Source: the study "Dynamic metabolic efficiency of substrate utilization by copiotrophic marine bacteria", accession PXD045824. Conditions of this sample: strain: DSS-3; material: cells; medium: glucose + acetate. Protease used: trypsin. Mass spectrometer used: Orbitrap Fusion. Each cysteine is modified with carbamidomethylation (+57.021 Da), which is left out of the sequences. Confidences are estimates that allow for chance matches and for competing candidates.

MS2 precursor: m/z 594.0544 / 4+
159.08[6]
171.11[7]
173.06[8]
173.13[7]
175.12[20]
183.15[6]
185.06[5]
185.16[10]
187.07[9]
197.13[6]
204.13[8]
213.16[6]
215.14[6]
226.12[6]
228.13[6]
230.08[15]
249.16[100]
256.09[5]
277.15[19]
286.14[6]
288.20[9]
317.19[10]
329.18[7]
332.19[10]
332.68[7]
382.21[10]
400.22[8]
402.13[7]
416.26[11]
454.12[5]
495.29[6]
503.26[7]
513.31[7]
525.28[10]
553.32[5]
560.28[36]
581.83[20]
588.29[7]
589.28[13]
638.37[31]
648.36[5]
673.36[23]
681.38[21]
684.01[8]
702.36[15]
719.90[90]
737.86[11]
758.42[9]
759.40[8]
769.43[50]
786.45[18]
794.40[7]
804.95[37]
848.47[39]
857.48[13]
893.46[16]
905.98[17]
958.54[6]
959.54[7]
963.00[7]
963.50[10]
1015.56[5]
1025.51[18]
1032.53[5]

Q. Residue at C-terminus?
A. Arginine (R)

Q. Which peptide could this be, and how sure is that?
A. YLGDNDSAVYLIRPDQHVAAR
ID confidence: firm, 99%

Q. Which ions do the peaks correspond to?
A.
  159.08 internal-SA
  171.11 internal-LG
  173.06 internal-GD
  175.12 y1+
  230.08 internal-DN
  249.16 a2+
  277.15 b2+
  286.14 internal-LGD
  317.19 y3+
  332.68 y6-NH3++
  402.13 internal-GDND
  416.26 y4+
  525.28 y9++
  553.32 y5+
  581.83 y10++
  638.37 y11++
  681.38 y6+
  719.90 y12++
  769.43 y13++
  804.95 y14++
  848.47 y15++
  893.46 y8+
  905.98 y16++
  963.00 y17++
  963.50 y17++ 13C
  1032.53 y9-NH3+

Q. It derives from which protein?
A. Monooxygenase family protein (SPO0682, Q5LVL8, Ruegeria pomeroyi), residues 497 to 517.

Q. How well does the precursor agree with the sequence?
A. Theory gives m/z 594.0541; the error is then +0.5 ppm.

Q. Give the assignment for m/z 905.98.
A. The ion at m/z 905.98 is y16++, corresponding to the last 16 residues (DSAVYLIRPDQHVAAR), charge 2+.